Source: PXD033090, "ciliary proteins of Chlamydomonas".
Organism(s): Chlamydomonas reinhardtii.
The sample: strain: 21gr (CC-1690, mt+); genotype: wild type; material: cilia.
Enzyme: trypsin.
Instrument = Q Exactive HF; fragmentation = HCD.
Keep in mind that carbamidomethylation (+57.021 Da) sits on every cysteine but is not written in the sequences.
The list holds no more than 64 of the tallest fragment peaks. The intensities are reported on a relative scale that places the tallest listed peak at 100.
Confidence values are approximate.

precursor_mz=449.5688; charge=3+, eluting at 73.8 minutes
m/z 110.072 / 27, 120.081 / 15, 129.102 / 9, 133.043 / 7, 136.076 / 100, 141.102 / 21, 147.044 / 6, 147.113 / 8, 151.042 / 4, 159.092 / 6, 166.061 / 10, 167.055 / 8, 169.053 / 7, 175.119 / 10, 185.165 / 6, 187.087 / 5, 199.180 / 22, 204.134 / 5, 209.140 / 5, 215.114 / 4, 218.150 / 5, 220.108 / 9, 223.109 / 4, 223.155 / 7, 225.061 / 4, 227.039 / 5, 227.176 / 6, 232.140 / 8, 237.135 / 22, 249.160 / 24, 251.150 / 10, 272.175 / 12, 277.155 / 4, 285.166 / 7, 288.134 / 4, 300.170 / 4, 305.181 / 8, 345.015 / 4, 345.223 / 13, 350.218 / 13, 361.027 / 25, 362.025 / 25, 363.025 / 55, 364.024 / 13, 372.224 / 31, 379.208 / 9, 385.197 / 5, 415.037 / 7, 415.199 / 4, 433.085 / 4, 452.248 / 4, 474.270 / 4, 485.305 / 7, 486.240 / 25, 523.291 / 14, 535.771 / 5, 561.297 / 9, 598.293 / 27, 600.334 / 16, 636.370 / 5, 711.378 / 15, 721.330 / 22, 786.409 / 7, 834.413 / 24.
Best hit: YLVHLCSELGR
Confidence: 99%
Mods: only the fixed ones
Chemical formula: C59H95N17O17S
Calculated mass: 1345.6813 Da
Precursor error: +2.5 ppm
Intensity explained: 36%
Bonds covered: 9 of 10
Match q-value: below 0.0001
Stretches of unproven order: Y1-L2
Fragment ions: imm. H at 110.072; imm. C(cam) at 133.043; imm. Y at 136.076; y1 at 175.119; y2-NH3 at 215.114; y2 at 232.140; a2 at 249.160; b2 at 277.155; y3 at 345.223; int LVH at 350.218; y4 at 474.270; y8(2+) at 486.240; y9(2+) at 535.771; y5 at 561.297; y6 at 721.330; y7 at 834.413
Probable co-eluting peptide: LWDLPAGK (2+), giving y1 at 147.113; y2 at 204.134; b2 at 300.170; y4 at 372.224; b3 at 415.199; y5 at 485.305; y6 at 600.334; y7 at 786.409